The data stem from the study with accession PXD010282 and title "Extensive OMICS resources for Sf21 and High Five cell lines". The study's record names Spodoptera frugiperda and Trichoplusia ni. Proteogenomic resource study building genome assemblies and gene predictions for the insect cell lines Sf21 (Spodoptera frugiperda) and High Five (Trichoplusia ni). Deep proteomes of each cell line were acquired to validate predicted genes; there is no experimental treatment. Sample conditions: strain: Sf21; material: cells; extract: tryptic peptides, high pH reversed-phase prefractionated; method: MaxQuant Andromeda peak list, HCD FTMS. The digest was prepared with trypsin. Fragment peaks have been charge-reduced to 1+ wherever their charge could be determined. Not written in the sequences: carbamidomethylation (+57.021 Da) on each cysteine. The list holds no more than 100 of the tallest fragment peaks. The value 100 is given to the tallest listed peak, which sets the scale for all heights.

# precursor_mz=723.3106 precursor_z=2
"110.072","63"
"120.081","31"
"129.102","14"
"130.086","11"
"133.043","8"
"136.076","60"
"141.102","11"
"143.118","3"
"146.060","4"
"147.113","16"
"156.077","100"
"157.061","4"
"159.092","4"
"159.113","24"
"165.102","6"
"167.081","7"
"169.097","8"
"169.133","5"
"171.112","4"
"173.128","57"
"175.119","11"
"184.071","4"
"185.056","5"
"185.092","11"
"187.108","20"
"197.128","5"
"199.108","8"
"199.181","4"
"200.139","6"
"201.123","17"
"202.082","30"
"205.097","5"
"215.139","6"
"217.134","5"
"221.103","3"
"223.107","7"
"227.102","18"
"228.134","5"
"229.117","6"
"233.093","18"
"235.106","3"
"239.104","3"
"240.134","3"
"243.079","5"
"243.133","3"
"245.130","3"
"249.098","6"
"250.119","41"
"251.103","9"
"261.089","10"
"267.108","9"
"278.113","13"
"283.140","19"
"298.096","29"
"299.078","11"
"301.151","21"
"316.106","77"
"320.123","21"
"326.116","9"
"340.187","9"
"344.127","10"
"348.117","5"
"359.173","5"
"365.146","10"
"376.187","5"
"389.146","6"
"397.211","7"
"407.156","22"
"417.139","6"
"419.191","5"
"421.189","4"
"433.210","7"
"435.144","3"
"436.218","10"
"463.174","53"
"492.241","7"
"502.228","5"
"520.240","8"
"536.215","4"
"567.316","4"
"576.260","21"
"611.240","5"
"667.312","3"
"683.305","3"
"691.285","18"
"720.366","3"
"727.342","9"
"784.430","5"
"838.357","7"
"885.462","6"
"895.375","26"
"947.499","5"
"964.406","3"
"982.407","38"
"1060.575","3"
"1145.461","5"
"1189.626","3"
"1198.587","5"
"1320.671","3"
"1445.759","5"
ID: VSNYSGFDIFCH, high, 99%
Modified residues: only the fixed ones; Chemical formula: C65H88N16O20S; Theoretical neutral mass: 1444.6082 Da; Precursor mass error: -1.0 ppm; Backbone bonds with an ion: 10 of 11; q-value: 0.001; Precursor neutral mass: 1444.607 Da; Residues the ladder does not order: V1-S2
Peak assignments: y1 at 156.077, y2 at 316.106, imm. H at 110.072, imm. Y at 136.076, y3 at 463.174, internal NY-CO at 250.119, y8 at 982.407, imm. F at 120.081, internal SN at 202.082, y2-H2O at 298.096, y7 at 895.375, a2 at 159.113, internal SGFD at 407.156, b3 at 301.151, internal GFD at 320.123, y4 at 576.260, b2 at 187.108, b3-H2O at 283.140, internal YS-H2O at 233.093, y5 at 691.285, internal DI-CO at 201.123, internal NY at 278.113, internal SNY at 365.146, internal YS at 251.103, imm. C(cam) at 133.043, b2-H2O at 169.097, internal YS-CO at 223.107, internal GFDI at 433.210, y6 at 838.357, internal DI at 229.117, internal FDI at 376.187, y9 at 1145.461, internal GF at 205.097, internal IFC at 421.189, internal SN-H2O at 184.071, internal DIFC at 536.215, y8-H2O at 964.406